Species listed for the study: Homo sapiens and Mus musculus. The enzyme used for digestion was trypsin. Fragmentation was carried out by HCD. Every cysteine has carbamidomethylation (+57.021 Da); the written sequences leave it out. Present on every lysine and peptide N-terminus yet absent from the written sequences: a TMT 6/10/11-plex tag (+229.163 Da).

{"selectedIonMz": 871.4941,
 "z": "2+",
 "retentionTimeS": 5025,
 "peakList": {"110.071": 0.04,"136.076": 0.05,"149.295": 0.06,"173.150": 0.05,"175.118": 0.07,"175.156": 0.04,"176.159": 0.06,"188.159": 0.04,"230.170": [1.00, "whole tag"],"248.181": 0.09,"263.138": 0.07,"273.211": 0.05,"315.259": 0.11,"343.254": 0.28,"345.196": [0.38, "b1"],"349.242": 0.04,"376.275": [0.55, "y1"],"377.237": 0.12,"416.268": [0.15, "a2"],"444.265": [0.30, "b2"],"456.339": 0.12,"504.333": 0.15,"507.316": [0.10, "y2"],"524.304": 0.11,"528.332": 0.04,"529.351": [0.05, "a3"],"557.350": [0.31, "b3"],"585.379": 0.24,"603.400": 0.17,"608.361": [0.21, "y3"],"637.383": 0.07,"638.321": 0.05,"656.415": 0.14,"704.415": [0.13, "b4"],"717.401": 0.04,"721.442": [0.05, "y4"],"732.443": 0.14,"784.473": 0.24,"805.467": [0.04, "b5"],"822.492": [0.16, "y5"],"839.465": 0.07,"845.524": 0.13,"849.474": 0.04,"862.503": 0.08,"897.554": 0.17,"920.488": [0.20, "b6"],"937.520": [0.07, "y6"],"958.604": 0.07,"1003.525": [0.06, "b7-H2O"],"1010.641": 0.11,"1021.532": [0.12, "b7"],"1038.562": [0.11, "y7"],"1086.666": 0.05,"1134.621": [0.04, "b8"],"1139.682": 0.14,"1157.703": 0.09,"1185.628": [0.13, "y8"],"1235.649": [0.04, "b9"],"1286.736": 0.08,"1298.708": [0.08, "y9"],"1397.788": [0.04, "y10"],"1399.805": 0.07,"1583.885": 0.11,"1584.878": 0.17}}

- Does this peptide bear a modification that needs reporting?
  No, nothing to report.

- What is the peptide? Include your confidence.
  DVLFTDTITMK
Reliability: 0.99
Probably mixed in: LLEAQILEVQK, charge 2, m/z 871.55; its peaks: b2 456.339, y2 504.333, b3 585.379, y3 603.400, b4 656.415, y4 732.443, b5 784.473, y5 845.524, b6 897.554, y6 958.604, b7 1010.641, y7 1086.666, b8 1139.682, y8 1157.703